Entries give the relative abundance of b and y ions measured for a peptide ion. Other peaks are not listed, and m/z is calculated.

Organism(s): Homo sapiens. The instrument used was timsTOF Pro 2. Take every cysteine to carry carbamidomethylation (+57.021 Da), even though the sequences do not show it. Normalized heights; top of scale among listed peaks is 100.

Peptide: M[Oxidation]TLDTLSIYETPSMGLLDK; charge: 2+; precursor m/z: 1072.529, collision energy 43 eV
{375.2238, 23} y3
{477.2014, 64} b4
{545.3293, 76} y5
{578.2490, 69} b5
{676.3698, 40} y6
{691.3331, 65} b6
{763.4019, 71} y7
{778.3651, 100} b7
{860.4546, 90} y8
{891.4492, 49} b8
{961.5023, 23} y9
{1054.5126, 54} b9
{1090.5449, 54} y10
{1253.6083, 45} y11
{1284.6028, 68} b11
{1453.7244, 26} y13
{1566.8083, 30} y14
{1599.7280, 28} b14

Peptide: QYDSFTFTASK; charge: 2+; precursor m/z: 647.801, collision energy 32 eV
{234.1448, 7} y2
{292.1292, 19} b2
{305.1819, 16} y3
{406.2296, 45} y4
{407.1561, 22} b3
{494.1881, 14} b4
{553.2980, 58} y5
{654.3457, 100} y6
{801.4141, 84} y7
{888.4462, 58} y8
{990.4203, 7} b8
{1003.4731, 78} y9
{1148.4895, 16} b10
{1166.5364, 8} y10

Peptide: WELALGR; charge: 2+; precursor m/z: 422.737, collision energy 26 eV
{232.1404, 16} y2
{316.1292, 9} b2
{345.2245, 9} y3
{416.2616, 21} y4
{429.2133, 9} b3
{529.3456, 100} y5
{658.3882, 100} y6

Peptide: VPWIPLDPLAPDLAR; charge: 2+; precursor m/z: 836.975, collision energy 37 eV
{383.2078, 70} b3
{496.2918, 94} b4
{755.4410, 41} y7
{821.4556, 79} b7
{852.4938, 100} y8
{967.5208, 57} y9
{1031.5924, 39} b9
{1080.6047, 16} y10
{1177.6576, 63} y11

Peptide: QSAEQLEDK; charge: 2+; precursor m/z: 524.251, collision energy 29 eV
{262.1397, 42} y2
{287.1350, 25} b3
{391.1823, 50} y3
{416.1776, 22} b4
{504.2664, 48} y4
{544.2361, 10} b5
{632.3250, 74} y5
{657.3203, 24} b6
{761.3676, 84} y6
{786.3629, 15} b7
{832.4047, 100} y7
{901.3898, 9} b8
{919.4367, 40} y8

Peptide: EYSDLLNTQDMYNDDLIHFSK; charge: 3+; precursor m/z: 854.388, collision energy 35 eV
{487.7507, 100} y8^2+
{608.2562, 85} b5
{691.8241, 58} y11^2+
{859.4672, 60} y7
{863.8907, 96} y14^2+
{920.9122, 97} y15^2+
{977.4542, 49} y16^2+
{1091.5096, 84} y18^2+
{1135.0258, 73} y19^2+
{1382.6409, 34} y11

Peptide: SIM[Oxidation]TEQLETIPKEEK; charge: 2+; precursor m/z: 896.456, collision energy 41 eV
{449.2065, 40} b4
{578.2490, 100} b5
{630.3457, 78} y5
{706.3076, 39} b6
{743.4298, 88} y6
{819.3917, 57} b7
{844.4775, 16} y7
{973.5201, 63} y8
{1049.4819, 67} b9
{1214.6627, 73} y10
{1444.7529, 15} y12

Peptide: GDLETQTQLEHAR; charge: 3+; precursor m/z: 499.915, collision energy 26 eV
{246.1561, 22} y2
{383.2150, 81} y3
{415.1823, 17} b4
{427.7276, 37} y7^2+
{491.7569, 47} y8^2+
{512.2576, 40} y4
{516.2300, 46} b5
{542.2807, 48} y9^2+
{606.8020, 78} y10^2+
{625.3416, 60} y5
{644.2886, 25} b6
{663.3441, 35} y11^2+
{753.4002, 56} y6
{854.4479, 100} y7
{982.5065, 23} y8
{1083.5542, 12} y9

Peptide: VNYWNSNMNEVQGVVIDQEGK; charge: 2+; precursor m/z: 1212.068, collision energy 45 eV
{563.2612, 100} b4
{689.3464, 81} y6
{788.4149, 42} y7
{944.5048, 16} y9
{1072.5634, 37} y10
{1414.7173, 85} y13
{1479.6321, 64} b12

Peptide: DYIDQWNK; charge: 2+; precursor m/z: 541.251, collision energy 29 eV
{261.1557, 18} y2
{279.0975, 22} b2
{392.1816, 28} b3
{447.2350, 18} y3
{507.2086, 38} b4
{575.2936, 18} y4
{635.2672, 29} b5
{690.3206, 100} y5
{803.4046, 93} y6
{821.3464, 4} b6
{935.3893, 10} b7
{966.4680, 13} y7

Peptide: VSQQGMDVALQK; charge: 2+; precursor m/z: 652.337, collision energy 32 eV
{275.1714, 46} y2
{315.1663, 46} b3
{443.2249, 31} b4
{459.2926, 31} y4
{500.2463, 39} b5
{558.3610, 17} y5
{631.2868, 29} b6
{673.3879, 56} y6
{746.3138, 29} b7
{804.4284, 73} y7
{861.4499, 100} y8
{916.4193, 60} b9
{989.5084, 59} y9
{1029.5034, 35} b10
{1117.5670, 37} y10
{1204.5990, 28} y11

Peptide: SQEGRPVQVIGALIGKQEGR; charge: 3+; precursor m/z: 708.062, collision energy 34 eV
{232.1404, 85} y2
{345.1405, 31} b3
{361.1830, 46} y3
{441.7250, 62} b8^2+
{450.7667, 22} y8^2+
{489.2416, 40} y4
{491.2592, 68} b9^2+
{514.7960, 56} y10^2+
{547.8013, 46} b10^2+
{558.2631, 30} b5
{576.3120, 46} b11^2+
{611.8306, 96} b12^2+
{617.3365, 26} y5
{620.8723, 31} y12^2+
{668.3726, 73} b13^2+
{674.3580, 66} y6
{724.9146, 41} b14^2+
{754.3842, 38} b7
{782.9621, 57} y15^2+
{787.4421, 100} y7
{882.4428, 40} b8
{889.5234, 49} y17^2+
{900.5261, 37} y8
{946.0234, 45} b18^2+
{954.0447, 18} y18^2+
{971.5632, 22} y9
{981.5112, 40} b9
{1028.5847, 35} y10
{1094.5953, 7} b10
{1141.6688, 49} y11
{1151.6167, 23} b11
{1222.6538, 47} b12
{1335.7379, 33} b13